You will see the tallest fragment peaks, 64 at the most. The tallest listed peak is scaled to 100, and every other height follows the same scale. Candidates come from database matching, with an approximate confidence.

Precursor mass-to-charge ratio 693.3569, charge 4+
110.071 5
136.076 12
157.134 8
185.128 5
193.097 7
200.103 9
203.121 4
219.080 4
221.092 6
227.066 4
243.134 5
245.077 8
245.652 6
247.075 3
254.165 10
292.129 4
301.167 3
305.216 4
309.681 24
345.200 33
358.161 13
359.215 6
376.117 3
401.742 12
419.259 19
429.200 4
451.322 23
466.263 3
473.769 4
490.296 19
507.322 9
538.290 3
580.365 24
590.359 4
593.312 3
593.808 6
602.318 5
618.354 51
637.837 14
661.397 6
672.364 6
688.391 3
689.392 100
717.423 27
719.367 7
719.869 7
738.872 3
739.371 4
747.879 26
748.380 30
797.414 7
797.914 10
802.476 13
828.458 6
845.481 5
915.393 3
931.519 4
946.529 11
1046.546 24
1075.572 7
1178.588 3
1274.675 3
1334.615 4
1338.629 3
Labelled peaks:
| m/z | ion |
|---|---|
| 451.32 | y1 |
| 580.37 | y2 |
| 717.42 | y3 |
| 359.22 | y3 2+ |
| 845.48 | y4 |
| 946.53 | y5 |
| 473.77 | y5 2+ |
| 1075.57 | y6 |
| 538.29 | y6 2+ |
| 602.32 | y7 2+ |
| 1274.68 | y8 |
| 637.84 | y8 2+ |
| 719.37 | y9 2+ |
| 747.88 | y10 2+ |
| 797.41 | y11 2+ |
| 419.26 | b1 |
| 490.30 | b2 |
| 618.35 | b3 |
| 689.39 | b4 |
| 802.48 | b5 |
| 931.52 | b6 |
| 1046.55 | b7 |
| 828.46 | y4-NH3 |
| 593.31 | y7-H2O 2+ |
| 593.81 | y7-NH3 2+ |
| 738.87 | y10-H2O 2+ |
| 739.37 | y10-NH3 2+ |
| 672.36 | b4-NH3 |
| 590.36 | a3 |
| 661.40 | a4 |
| 157.13 | internal-AI-CO |
| 185.13 | internal-AI |
| 193.10 | internal-GY-CO |
| 200.10 | internal-AQ |
| 219.08 | internal-DM-CO |
| 221.09 | internal-GY |
| 227.07 | internal-ED-H2O |
| 243.13 | internal-IE |
| 245.08 | internal-ED |
| 247.08 | internal-DM |
| 292.13 | internal-GYA |
| 358.16 | internal-IED |
| 376.12 | internal-EDM |
| 429.20 | internal-AIED |
| 110.07 | imm. H |
| 136.08 | imm. Y |
| 305.22 | whole tag |
| 719.87 | y9 2+ isotope |
| 748.38 | y10 2+ isotope |
| 797.91 | y11 2+ isotope |
Best hit: (tmtpro)-NAQAIEDMVGYAQETQHEK(tmtpro)
Posterior probability: 99%
Error: +3.5 ppm
Share of listed intensity explained: 83%
Cleavages seen: 18 of 18
Protein's organism: Homo sapiens

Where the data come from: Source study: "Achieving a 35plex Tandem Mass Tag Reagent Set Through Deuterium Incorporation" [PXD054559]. Organism: Homo sapiens. Recorded for this sample: material: cells. Digestion of the proteins employed trypsin. Fragmentation | HCD.